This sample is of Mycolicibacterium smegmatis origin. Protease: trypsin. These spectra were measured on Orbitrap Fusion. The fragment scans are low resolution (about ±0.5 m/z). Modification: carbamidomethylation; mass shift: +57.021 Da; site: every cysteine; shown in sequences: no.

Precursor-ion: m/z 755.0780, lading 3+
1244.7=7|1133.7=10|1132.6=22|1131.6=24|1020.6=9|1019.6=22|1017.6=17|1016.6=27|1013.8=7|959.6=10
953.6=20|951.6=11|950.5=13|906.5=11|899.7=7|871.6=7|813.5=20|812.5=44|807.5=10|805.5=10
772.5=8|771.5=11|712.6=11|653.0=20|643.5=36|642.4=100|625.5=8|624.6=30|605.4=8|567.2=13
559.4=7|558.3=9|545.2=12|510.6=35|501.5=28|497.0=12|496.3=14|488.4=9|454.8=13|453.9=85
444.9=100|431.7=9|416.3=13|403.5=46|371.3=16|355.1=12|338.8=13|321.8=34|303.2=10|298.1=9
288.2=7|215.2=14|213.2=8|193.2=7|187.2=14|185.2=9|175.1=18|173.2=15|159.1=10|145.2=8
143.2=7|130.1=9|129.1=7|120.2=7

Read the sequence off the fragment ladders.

The precursor sits at m/z 755.0780 with charge 3+, so the neutral mass is 2262.212 Da.

y series, reading in from the C-terminus, initial value water plus a proton (19.018):
y1 175.1: +156.1 = R
y2 288.2: +113.1 = L/I
y3 416.3: +128.1 = K/Q
y4 545.2: +128.9 = E
y5 642.4: +97.2 = P
y7 812.5: +170.1 = a gap that may be A + V, or G + L/I (this step gives no order)
y8 959.6: +147.1 = F
y9 1016.6: +57.0 = G
y10 1131.6: +115.0 = D
y11 1244.7: +113.1 = L/I
Subtract the last y ion from the whole peptide (MH+): 1018.5 = a gap that this step does not resolve

Start at 1.007 (a proton) and follow the b series from the N-terminus:
b2 215.2: +214.2 = a gap that may be D + V, or L/I + T (this step gives no order)
b3 371.3: +156.1 = R
b5 605.4: +234.1 = a gap that may be A + Y, or F + S, or H + P, or M(+15.99) + S (this step gives no order)
b7 805.5: +200.1 = a gap that may be A + E, or L/I + S, or T + V (this step gives no order)
b8 906.5: +101.0 = T
b9 1019.6: +113.1 = L/I

Result: [214.2]R[234.1][200.1]TLLDGF[170.1]PE(K/Q)LR, incomplete where a mass is shown. Each L may be isoleucine.

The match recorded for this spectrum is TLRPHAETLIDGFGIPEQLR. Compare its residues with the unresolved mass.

The gap of 214.2 is TL, calculated 214.132.
The gap of 234.1 is PH, calculated 234.112.
The gap of 200.1 is AE, calculated 200.080.
The gap of 170.1 is GI, calculated 170.106.
Peptide mass: 2262.212 Da (calculated).

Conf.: 0.99
Peak labels:
mz,ion
120.2,immonium F
175.1,y1
187.2,a2
215.2,b2
288.2,y2
303.2,b5^2+
321.8,y5^2+
338.8,b6^2+
371.3,b3
403.5,b7^2+
416.3,y3
453.9,b8^2+
510.6,b9^2+
545.2,y4
567.2,b10^2+
605.4,b5
624.6,b11^2+
642.4,y5
643.5,y5 iso1
653.0,b12^2+
805.5,b7
812.5,y7
813.5,y7 iso1
906.5,b8
959.6,y8
1016.6,y9
1017.6,y9 iso1
1019.6,b9
1020.6,b9 iso1
1131.6,y10
1244.7,y11